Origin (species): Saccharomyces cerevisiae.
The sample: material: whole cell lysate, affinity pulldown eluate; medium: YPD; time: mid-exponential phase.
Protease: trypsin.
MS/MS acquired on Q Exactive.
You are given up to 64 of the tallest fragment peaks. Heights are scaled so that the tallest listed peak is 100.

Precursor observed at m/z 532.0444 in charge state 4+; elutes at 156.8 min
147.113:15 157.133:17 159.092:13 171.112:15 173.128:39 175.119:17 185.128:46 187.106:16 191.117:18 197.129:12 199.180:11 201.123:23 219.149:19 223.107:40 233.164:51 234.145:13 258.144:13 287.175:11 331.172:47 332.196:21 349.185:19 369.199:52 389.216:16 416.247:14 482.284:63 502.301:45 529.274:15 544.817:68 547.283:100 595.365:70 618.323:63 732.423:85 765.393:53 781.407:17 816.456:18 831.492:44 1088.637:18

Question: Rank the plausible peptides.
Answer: IAFIGIGDSYSGIVHLLGHR (confidence 99%)

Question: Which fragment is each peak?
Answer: 157.13 [a2], 171.11 [internal IG], 175.12 [y1], 185.13 [b2], 258.14 [internal SGI], 332.20 [b3], 369.20 [y3], 389.22 [internal AFIG], 416.25 [y7(2+)], 482.28 [y4], 502.30 [b5], 544.82 [y10(2+)], 595.37 [y5], 732.42 [y6], 831.49 [y7], 1088.64 [y10]

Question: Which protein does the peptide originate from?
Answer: Histone deacetylase HDA1 (HDA1, P53973), residues 590 to 609.

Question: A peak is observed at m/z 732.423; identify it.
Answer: m/z 732.423 represents y6, namely the last 6 residues (HLLGHR), charge 1+.

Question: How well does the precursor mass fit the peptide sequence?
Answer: +0.2 ppm, based on a calculated m/z of 532.0443.